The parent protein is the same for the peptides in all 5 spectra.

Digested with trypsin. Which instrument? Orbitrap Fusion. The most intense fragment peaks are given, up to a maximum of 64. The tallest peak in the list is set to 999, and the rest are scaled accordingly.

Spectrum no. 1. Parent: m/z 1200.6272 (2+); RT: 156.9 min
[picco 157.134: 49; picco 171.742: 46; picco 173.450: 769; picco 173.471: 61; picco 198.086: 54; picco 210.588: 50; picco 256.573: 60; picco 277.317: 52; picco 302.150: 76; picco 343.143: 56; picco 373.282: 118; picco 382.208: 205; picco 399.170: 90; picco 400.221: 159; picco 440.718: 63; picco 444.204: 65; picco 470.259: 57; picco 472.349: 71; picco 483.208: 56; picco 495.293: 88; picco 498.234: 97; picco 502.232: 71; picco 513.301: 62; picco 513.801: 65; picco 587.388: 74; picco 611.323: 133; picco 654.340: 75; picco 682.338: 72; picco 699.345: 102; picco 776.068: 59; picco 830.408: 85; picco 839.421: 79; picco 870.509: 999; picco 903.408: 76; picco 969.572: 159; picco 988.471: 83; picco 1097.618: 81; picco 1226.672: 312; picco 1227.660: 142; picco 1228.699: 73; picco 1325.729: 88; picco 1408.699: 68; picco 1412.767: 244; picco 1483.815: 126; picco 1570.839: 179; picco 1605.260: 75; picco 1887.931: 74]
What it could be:
* AINTIDAMSASVEQVPWDVLLK	0.99
Matched peaks:
[picco 157.134: 49 a2; picco 171.742: 46 ?; picco 173.450: 769 ?; picco 173.471: 61 ?; picco 198.086: 54 ?; picco 210.588: 50 ?; picco 256.573: 60 ?; picco 277.317: 52 ?; picco 302.150: 76 ?; picco 343.143: 56 ?; picco 373.282: 118 y3; picco 382.208: 205 b4-H2O; picco 399.170: 90 ?; picco 400.221: 159 b4; picco 440.718: 63 ?; picco 444.204: 65 int(NTID); picco 470.259: 57 ?; picco 472.349: 71 y4; picco 483.208: 56 ?; picco 495.293: 88 b5-H2O; picco 498.234: 97 int(VPWD); picco 502.232: 71 ?; picco 513.301: 62 b5; picco 513.801: 65 ?; picco 587.388: 74 y5; picco 611.323: 133 ?; picco 654.340: 75 ?; picco 682.338: 72 b7-NH3; picco 699.345: 102 ?; picco 776.068: 59 ?; picco 830.408: 85 b8; picco 839.421: 79 ?; picco 870.509: 999 y7; picco 903.408: 76 ?; picco 969.572: 159 y8; picco 988.471: 83 b10; picco 1097.618: 81 y9; picco 1226.672: 312 y10; picco 1227.660: 142 ?; picco 1228.699: 73 ?; picco 1325.729: 88 y11; picco 1408.699: 68 ?; picco 1412.767: 244 y12; picco 1483.815: 126 y13; picco 1570.839: 179 y14; picco 1605.260: 75 ?; picco 1887.931: 74 y17]

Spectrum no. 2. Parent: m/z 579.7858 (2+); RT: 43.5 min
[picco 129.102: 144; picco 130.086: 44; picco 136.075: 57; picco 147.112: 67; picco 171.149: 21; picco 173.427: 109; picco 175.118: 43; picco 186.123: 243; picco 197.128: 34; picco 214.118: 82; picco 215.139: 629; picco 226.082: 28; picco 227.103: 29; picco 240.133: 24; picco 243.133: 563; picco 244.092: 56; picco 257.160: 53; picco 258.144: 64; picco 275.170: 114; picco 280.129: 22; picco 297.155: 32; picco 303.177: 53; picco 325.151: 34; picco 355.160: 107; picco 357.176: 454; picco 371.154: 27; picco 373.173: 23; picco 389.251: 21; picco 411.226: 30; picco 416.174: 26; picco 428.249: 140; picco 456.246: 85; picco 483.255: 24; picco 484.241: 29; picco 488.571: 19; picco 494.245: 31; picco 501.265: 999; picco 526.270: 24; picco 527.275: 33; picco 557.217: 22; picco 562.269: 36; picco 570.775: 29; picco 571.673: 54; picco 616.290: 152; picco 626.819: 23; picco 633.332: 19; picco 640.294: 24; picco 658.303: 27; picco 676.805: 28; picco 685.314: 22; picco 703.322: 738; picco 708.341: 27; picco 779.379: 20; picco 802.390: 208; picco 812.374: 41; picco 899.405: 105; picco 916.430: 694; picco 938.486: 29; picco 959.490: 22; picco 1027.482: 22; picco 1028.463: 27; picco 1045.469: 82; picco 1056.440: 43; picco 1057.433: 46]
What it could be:
* LENVSDPEQK	0.99
Matched peaks:
[picco 129.102: 144 y1-H2O; picco 130.086: 44 y1-NH3; picco 136.075: 57 ?; picco 147.112: 67 y1; picco 171.149: 21 ?; picco 173.427: 109 ?; picco 175.118: 43 ?; picco 186.123: 243 int(NV-CO); picco 197.128: 34 ?; picco 214.118: 82 int(NV); picco 215.139: 629 a2; picco 226.082: 28 int(EN-H2O); picco 227.103: 29 int(PE); picco 240.133: 24 ?; picco 243.133: 563 b2; picco 244.092: 56 int(EN); picco 257.160: 53 y2-H2O; picco 258.144: 64 y2-NH3; picco 275.170: 114 y2; picco 280.129: 22 ?; picco 297.155: 32 ?; picco 303.177: 53 ?; picco 325.151: 34 ?; picco 355.160: 107 int(PEQ); picco 357.176: 454 b3; picco 371.154: 27 ?; picco 373.173: 23 ?; picco 389.251: 21 ?; picco 411.226: 30 ?; picco 416.174: 26 int(NVSD); picco 428.249: 140 a4; picco 456.246: 85 b4; picco 483.255: 24 y4-H2O; picco 484.241: 29 y4-NH3; picco 488.571: 19 ?; picco 494.245: 31 ?; picco 501.265: 999 y4; picco 526.270: 24 ?; picco 527.275: 33 ?; picco 557.217: 22 ?; picco 562.269: 36 ?; picco 570.775: 29 p-H2O^2; picco 571.673: 54 ?; picco 616.290: 152 y5; picco 626.819: 23 ?; picco 633.332: 19 ?; picco 640.294: 24 b6-H2O; picco 658.303: 27 b6; picco 676.805: 28 ?; picco 685.314: 22 y6-H2O; picco 703.322: 738 y6; picco 708.341: 27 ?; picco 779.379: 20 ?; picco 802.390: 208 y7; picco 812.374: 41 ?; picco 899.405: 105 y8-NH3; picco 916.430: 694 y8; picco 938.486: 29 ?; picco 959.490: 22 ?; picco 1027.482: 22 ?; picco 1028.463: 27 ?; picco 1045.469: 82 y9; picco 1056.440: 43 ?; picco 1057.433: 46 ?]

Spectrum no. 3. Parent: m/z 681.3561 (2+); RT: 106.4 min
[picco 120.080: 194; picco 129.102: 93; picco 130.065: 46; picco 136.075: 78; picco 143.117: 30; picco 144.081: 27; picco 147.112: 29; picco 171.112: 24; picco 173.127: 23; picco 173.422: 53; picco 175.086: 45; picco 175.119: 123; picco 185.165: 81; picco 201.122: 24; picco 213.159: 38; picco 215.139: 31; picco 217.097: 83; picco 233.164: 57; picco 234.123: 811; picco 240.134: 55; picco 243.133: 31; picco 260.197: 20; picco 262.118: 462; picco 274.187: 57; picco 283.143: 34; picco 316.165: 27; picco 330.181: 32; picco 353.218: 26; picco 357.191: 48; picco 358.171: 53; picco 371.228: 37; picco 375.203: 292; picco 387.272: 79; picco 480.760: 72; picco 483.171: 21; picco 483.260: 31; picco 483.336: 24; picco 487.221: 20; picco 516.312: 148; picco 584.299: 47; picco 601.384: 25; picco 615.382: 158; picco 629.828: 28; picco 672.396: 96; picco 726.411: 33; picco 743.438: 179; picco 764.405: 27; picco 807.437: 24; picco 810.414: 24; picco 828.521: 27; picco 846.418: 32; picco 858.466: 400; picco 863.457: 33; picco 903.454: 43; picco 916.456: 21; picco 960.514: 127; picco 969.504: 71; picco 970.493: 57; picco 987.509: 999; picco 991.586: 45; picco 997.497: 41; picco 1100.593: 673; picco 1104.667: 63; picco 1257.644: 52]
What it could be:
* NFIEDQVELVR	0.99
Matched peaks:
[picco 120.080: 194 imm. F; picco 129.102: 93 ?; picco 130.065: 46 ?; picco 136.075: 78 ?; picco 143.117: 30 ?; picco 144.081: 27 ?; picco 147.112: 29 ?; picco 171.112: 24 ?; picco 173.127: 23 ?; picco 173.422: 53 ?; picco 175.086: 45 ?; picco 175.119: 123 y1; picco 185.165: 81 int(LV-CO); picco 201.122: 24 ?; picco 213.159: 38 int(LV); picco 215.139: 31 int(IE-CO); picco 217.097: 83 ?; picco 233.164: 57 ?; picco 234.123: 811 a2; picco 240.134: 55 ?; picco 243.133: 31 int(IE); picco 260.197: 20 ?; picco 262.118: 462 b2; picco 274.187: 57 y2; picco 283.143: 34 ?; picco 316.165: 27 ?; picco 330.181: 32 ?; picco 353.218: 26 ?; picco 357.191: 48 b3-H2O; picco 358.171: 53 ?; picco 371.228: 37 ?; picco 375.203: 292 b3; picco 387.272: 79 y3; picco 480.760: 72 ?; picco 483.171: 21 ?; picco 483.260: 31 ?; picco 483.336: 24 ?; picco 487.221: 20 b4-NH3; picco 516.312: 148 y4; picco 584.299: 47 ?; picco 601.384: 25 ?; picco 615.382: 158 y5; picco 629.828: 28 ?; picco 672.396: 96 ?; picco 726.411: 33 y6-NH3; picco 743.438: 179 y6; picco 764.405: 27 ?; picco 807.437: 24 ?; picco 810.414: 24 ?; picco 828.521: 27 ?; picco 846.418: 32 ?; picco 858.466: 400 y7; picco 863.457: 33 ?; picco 903.454: 43 ?; picco 916.456: 21 ?; picco 960.514: 127 ?; picco 969.504: 71 y8-H2O; picco 970.493: 57 ?; picco 987.509: 999 y8; picco 991.586: 45 ?; picco 997.497: 41 ?; picco 1100.593: 673 y9; picco 1104.667: 63 ?; picco 1257.644: 52 ?]

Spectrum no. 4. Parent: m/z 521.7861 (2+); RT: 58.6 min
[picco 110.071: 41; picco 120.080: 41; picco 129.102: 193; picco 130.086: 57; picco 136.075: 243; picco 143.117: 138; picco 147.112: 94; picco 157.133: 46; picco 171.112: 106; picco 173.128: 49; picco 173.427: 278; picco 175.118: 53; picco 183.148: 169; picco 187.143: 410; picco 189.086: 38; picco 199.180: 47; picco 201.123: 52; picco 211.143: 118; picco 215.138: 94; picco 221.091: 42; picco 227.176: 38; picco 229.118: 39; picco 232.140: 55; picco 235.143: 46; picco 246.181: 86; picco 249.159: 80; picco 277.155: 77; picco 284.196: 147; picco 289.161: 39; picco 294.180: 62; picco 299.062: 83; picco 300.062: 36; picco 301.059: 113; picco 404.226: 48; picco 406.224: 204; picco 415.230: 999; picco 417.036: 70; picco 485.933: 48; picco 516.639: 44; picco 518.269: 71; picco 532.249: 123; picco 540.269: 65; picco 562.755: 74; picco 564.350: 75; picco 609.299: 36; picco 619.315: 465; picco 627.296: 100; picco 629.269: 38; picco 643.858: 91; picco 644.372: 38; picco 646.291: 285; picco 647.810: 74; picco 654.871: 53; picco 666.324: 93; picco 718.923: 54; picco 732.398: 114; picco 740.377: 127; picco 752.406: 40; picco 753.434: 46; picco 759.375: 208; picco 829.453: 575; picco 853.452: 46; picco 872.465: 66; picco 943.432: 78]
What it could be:
* GIILNGGENR	0.99
Matched peaks:
[picco 110.071: 41 ?; picco 120.080: 41 ?; picco 129.102: 193 ?; picco 130.086: 57 ?; picco 136.075: 243 ?; picco 143.117: 138 a2; picco 147.112: 94 ?; picco 157.133: 46 ?; picco 171.112: 106 b2; picco 173.128: 49 ?; picco 173.427: 278 ?; picco 175.118: 53 y1; picco 183.148: 169 ?; picco 187.143: 410 ?; picco 189.086: 38 ?; picco 199.180: 47 ?; picco 201.123: 52 ?; picco 211.143: 118 ?; picco 215.138: 94 ?; picco 221.091: 42 ?; picco 227.176: 38 ?; picco 229.118: 39 ?; picco 232.140: 55 ?; picco 235.143: 46 ?; picco 246.181: 86 ?; picco 249.159: 80 ?; picco 277.155: 77 ?; picco 284.196: 147 b3; picco 289.161: 39 y2; picco 294.180: 62 ?; picco 299.062: 83 ?; picco 300.062: 36 ?; picco 301.059: 113 ?; picco 404.226: 48 ?; picco 406.224: 204 ?; picco 415.230: 999 ?; picco 417.036: 70 ?; picco 485.933: 48 ?; picco 516.639: 44 ?; picco 518.269: 71 ?; picco 532.249: 123 y5; picco 540.269: 65 ?; picco 562.755: 74 ?; picco 564.350: 75 ?; picco 609.299: 36 ?; picco 619.315: 465 ?; picco 627.296: 100 ?; picco 629.269: 38 y6-NH3; picco 643.858: 91 ?; picco 644.372: 38 ?; picco 646.291: 285 y6; picco 647.810: 74 ?; picco 654.871: 53 ?; picco 666.324: 93 ?; picco 718.923: 54 ?; picco 732.398: 114 ?; picco 740.377: 127 ?; picco 752.406: 40 ?; picco 753.434: 46 ?; picco 759.375: 208 y7; picco 829.453: 575 ?; picco 853.452: 46 ?; picco 872.465: 66 y8; picco 943.432: 78 ?]

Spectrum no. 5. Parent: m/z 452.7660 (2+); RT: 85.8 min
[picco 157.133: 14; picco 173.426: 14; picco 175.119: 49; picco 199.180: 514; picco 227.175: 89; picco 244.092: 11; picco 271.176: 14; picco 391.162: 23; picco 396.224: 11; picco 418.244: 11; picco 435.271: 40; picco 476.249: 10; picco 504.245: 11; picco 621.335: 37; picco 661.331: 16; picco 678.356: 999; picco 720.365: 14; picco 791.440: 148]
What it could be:
* IIGGEFIR	0.99
Matched peaks:
[picco 157.133: 14 ?; picco 173.426: 14 ?; picco 175.119: 49 y1; picco 199.180: 514 a2; picco 227.175: 89 b2; picco 244.092: 11 int(GGE); picco 271.176: 14 y2-NH3; picco 391.162: 23 int(GGEF); picco 396.224: 11 y7^2; picco 418.244: 11 y3-NH3; picco 435.271: 40 y3; picco 476.249: 10 ?; picco 504.245: 11 ?; picco 621.335: 37 y5; picco 661.331: 16 y6-NH3; picco 678.356: 999 y6; picco 720.365: 14 ?; picco 791.440: 148 y7]

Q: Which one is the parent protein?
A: GMP synthase (glutamine-hydrolyzing) (guaA, C0D658, [Clostridium] asparagiforme).

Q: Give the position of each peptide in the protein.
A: GIILNGGENR (57-66), NFIEDQVELVR (127-137), LENVSDPEQK (213-222), IIGGEFIR (225-232), AINTIDAMSASVEQVPWDVLLK (386-407).

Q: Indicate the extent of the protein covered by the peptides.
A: The covered part amounts to 61 of 437 residues (14%).